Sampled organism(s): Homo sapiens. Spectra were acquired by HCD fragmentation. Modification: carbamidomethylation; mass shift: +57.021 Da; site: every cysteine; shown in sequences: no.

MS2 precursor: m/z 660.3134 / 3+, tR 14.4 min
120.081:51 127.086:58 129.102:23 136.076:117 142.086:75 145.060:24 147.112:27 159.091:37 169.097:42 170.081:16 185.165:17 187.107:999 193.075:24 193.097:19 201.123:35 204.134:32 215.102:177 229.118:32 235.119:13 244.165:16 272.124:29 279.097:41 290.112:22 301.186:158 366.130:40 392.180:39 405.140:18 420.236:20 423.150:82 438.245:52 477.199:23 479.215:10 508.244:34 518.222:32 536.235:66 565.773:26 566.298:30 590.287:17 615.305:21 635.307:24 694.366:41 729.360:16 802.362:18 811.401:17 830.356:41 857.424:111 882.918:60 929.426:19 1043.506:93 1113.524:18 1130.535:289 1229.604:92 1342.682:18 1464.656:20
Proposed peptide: DVGSYN[Deamidated]LVSWYQQHPGK [high, 99%]
Mods: deamidation on N6
Chemical formula: C90H127N23O28
Calculated monoisotopic mass: 1977.9221 Da
Precursor error: -1.9 ppm
Intensity explained: 80%
Source protein: Immunoglobulin lambda variable 2-23 (IGLV2-23, P01705)
Protein positions: 47-63
Taxon: Homo sapiens
Neutral mass: 1977.918 Da
Residues the ladder does not order: D1-V2, S4-Y5
Peaks accounted for: 147.112 (y1), 204.134 (y2), 301.186 (y3), 438.245 (y4), 566.298 (y5), 694.366 (y6), 857.424 (y7), 1043.506 (y8), 1130.535 (y9), 565.773 (y9^2), 1229.604 (y10), 615.305 (y10^2), 1342.682 (y11), 729.360 (y12^2), 882.918 (y15^2), 215.102 (b2), 272.124 (b3), 129.102 (y1-18), 420.236 (y4-18), 187.107 (a2), 145.060 (internal GS), 201.123 (internal N[Deamidated]L-28), 229.118 (internal N[Deamidated]L), 235.119 (internal HP), 279.097 (internal YN[Deamidated]), 366.130 (internal SYN[Deamidated]), 392.180 (internal YN[Deamidated]L), 423.150 (internal GSYN[Deamidated]), 479.215 (internal SYN[Deamidated]L), 136.076 (Imm-Y), 159.091 (Imm-W)